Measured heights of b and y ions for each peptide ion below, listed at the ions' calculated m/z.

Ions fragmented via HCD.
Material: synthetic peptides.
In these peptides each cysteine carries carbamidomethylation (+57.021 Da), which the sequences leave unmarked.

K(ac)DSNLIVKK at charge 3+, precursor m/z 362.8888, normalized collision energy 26
147.113 25 y1
187.642 6 y3 2+
244.184 8 y4 2+
275.208 40 y2
286.140 40 b2
300.726 3 y5 2+
373.172 16 b3
374.276 100 y3
401.263 14 y7 2+
458.777 22 y8 2+
487.215 70 b4
487.360 52 y4
600.299 81 b5
600.444 7 y5
714.487 4 y6

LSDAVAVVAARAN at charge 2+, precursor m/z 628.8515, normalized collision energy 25
133.061 4 y1
201.123 9 b2
204.098 6 y2
316.150 20 b3
360.199 14 y3
387.187 43 b4
431.236 27 y4
486.256 36 b5
502.273 52 y5
527.306 5 b11 2+
557.293 30 b6
562.825 2 b12 2+
601.342 78 y6
656.361 21 b7
700.410 51 y7
755.430 7 b8
771.447 100 y8
826.467 3 b9
870.516 20 y9
897.504 1 b10
941.553 4 y10
1053.605 4 b11
1056.580 7 y11
1124.642 2 b12
1143.612 3 y12

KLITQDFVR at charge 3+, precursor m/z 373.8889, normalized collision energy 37
175.119 100 y1
242.186 21 b2
274.187 73 y2
355.270 30 b3
421.256 80 y3
456.318 10 b4
536.283 45 y4
584.377 1 b5
664.341 4 y5
699.404 2 b6
765.389 1 y6